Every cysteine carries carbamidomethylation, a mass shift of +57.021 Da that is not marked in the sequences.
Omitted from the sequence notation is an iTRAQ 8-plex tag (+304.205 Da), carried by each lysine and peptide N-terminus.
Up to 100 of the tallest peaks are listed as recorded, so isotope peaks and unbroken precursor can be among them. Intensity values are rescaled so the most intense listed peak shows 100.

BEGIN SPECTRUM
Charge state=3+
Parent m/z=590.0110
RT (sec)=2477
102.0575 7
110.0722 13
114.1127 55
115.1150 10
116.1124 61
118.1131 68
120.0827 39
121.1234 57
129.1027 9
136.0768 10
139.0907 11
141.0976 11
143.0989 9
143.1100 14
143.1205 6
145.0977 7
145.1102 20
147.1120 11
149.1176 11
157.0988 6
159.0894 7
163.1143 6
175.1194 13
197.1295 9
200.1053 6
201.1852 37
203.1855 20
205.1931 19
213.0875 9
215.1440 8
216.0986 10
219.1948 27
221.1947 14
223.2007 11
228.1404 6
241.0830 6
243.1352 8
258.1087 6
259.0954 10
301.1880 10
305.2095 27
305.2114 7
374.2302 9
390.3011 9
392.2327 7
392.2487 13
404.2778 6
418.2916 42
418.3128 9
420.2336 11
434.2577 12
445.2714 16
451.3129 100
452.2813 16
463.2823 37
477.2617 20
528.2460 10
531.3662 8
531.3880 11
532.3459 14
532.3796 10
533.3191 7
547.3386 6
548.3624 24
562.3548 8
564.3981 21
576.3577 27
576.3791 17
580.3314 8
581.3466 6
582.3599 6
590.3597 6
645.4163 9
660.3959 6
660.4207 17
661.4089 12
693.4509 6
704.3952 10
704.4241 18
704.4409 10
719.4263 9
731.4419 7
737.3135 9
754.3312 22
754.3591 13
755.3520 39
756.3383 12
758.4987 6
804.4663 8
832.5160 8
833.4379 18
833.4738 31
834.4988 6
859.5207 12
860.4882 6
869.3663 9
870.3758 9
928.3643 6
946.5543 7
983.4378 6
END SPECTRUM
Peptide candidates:
1. SALQELEELK | 99%
Mods: only the fixed ones
Formula: C64[13C]14H134N18[15N]2O25
Theoretical neutral mass: 1767.0239 Da
Precursor mass error: -7.2 ppm
Share of listed intensity explained: 33%
Bonds covered: 9 of 9
Protein match: Cell division cycle protein 27 homolog (CDC27, A0ABI7XFB6)
Location: 737-746
Protein's organism: Felis catus
Residues whose order the peaks leave open: none
What each peak is:
114.1127 → tag reporter
115.1150 → tag reporter
116.1124 → tag reporter
118.1131 → tag reporter
305.2114 → whole tag
392.2487 → b1
445.2714 → b2-H2O
451.3129 → y1
463.2823 → b2
548.3624 → a3
564.3981 → y2
576.3577 → b3
693.4509 → y3
704.4241 → b4
804.4663 → y4-H2O
833.4738 → b5
946.5543 → b6

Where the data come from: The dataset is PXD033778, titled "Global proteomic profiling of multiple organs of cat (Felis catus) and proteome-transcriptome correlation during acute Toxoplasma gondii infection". The sample was taken from Felis catus. Sample conditions: time: 7 days post-infection. The peptides come from proteins digested with trypsin. Instrument of acquisition: TripleTOF 5600.